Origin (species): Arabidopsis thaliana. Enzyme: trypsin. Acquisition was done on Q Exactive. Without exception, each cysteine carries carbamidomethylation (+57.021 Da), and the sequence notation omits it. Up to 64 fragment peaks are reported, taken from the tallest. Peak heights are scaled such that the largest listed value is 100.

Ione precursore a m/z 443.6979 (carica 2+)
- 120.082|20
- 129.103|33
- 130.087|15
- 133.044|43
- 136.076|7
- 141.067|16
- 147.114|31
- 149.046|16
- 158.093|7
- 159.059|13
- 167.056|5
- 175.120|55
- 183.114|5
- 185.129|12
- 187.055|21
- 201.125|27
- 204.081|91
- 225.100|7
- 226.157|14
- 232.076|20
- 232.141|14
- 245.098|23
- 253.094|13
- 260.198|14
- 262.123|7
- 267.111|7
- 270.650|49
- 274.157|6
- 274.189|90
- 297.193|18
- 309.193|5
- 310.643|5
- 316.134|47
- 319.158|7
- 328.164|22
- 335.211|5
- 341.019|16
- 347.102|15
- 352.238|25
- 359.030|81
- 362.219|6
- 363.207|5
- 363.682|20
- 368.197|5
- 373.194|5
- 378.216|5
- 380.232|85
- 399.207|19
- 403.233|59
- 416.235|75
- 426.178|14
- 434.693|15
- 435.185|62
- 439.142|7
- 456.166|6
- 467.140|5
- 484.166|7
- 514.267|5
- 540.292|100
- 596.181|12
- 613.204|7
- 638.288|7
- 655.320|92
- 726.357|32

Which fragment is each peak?
y1 = 175.120; y2 = 274.189; y3 = 403.233; y4 = 540.292; y4++ = 270.650; y5 = 655.320; y5++ = 328.164; y6 = 726.357; y6++ = 363.682; b2 = 232.076; b3 = 347.102; b4 = 484.166; b5 = 613.204; y1-NH3 = 158.093; y5-NH3 = 638.288; y5-H2O++ = 319.158; a1 = 133.044; a2 = 204.081; a4 = 456.166; precursor-H2O++ = 434.693; precursor-NH3++ = 435.185; internal-DH-CO = 225.100; internal-DH = 253.094; internal-HE = 267.111

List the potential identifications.
CADHEVR (confidence 0.99)

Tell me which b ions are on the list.
b2, b3, b4 and b5.

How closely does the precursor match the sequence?
Compared with the calculated m/z (443.6954), the error amounts to +5.6 ppm.

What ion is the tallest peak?
Peak at m/z 540.292, assigned y4: the last 4 residues (HEVR), charge 1+.